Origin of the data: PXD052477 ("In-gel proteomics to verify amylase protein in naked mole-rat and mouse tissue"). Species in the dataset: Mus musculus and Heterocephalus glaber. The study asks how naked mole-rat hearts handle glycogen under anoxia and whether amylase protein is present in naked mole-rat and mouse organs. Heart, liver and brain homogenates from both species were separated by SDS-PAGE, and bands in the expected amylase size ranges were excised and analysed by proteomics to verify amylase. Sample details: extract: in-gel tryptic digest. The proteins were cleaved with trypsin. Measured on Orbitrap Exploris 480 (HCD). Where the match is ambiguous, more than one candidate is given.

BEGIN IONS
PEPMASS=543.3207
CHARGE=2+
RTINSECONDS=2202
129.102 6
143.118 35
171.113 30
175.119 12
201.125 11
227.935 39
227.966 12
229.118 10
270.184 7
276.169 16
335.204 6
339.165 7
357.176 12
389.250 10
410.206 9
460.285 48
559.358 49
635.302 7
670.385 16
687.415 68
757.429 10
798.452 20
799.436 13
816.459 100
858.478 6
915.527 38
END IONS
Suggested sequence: GLVEQVAITR
Certainty: 99%
Modified residues: none; Error: +2.6 ppm; Bonds covered: 8 of 9; Precursor neutral mass: 1084.627 Da
Fragment annotation:
143.118 → a_2
171.113 → b_2
175.119 → y_1
201.125 → int(VE-CO)
229.118 → int(VE)
270.184 → b_3
276.169 → y_2
335.204 → y_6-H2O++
339.165 → int(VEQ-H2O)
357.176 → int(VEQ)
389.250 → y_3
460.285 → y_4
559.358 → y_5
670.385 → y_6-NH3
687.415 → y_6
798.452 → y_7-H2O
799.436 → y_7-NH3
816.459 → y_7
915.527 → y_8